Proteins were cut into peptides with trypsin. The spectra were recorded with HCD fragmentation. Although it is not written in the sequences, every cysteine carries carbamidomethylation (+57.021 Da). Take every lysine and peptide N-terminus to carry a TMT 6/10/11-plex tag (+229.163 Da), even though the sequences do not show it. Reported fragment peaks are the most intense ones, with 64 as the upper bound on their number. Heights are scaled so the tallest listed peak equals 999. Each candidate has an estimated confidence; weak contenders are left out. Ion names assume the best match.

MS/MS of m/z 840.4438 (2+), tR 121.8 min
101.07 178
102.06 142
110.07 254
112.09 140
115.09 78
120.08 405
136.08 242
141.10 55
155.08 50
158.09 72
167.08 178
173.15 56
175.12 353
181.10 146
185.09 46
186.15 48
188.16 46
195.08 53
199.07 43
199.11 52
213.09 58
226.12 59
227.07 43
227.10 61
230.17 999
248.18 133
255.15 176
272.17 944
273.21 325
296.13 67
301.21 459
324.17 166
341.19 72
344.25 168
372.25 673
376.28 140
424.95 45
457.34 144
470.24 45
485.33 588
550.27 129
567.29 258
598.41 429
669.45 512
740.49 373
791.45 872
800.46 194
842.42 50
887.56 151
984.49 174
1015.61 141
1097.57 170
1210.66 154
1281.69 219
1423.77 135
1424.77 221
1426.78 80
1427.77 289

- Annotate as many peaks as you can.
  175.12 y1 +R; 272.17 y2 +P; 301.21 b1 +A; 372.25 b2 +A; 485.33 b3 +L; 598.41 b4 +L; 669.45 b5 +A; 740.49 b6 +A; 887.56 b7 +F; 1015.61 b8 +Q; 158.09 y1-NH3; 255.15 y2-NH3; 341.19 y3-H3PO4; 470.24 y4-H3PO4; 567.29 y5-H3PO4; 842.42 y7-H3PO4; 984.49 y9-H3PO4; 1097.57 y10-H3PO4; 1210.66 y11-H3PO4; 1281.69 y12-H3PO4; 273.21 a1; 344.25 a2; 457.34 a3; 791.45 prec-H3PO4++; 199.11 internal-PE-CO; 226.12 internal-QP; 227.10 internal-PE; 101.07 immonium Q; 102.06 immonium E; 112.09 immonium R-NH3; 120.08 immonium F; 230.17 cleaved tag

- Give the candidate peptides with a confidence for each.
  AALLAAFQPES[+79.9663]PR 0.99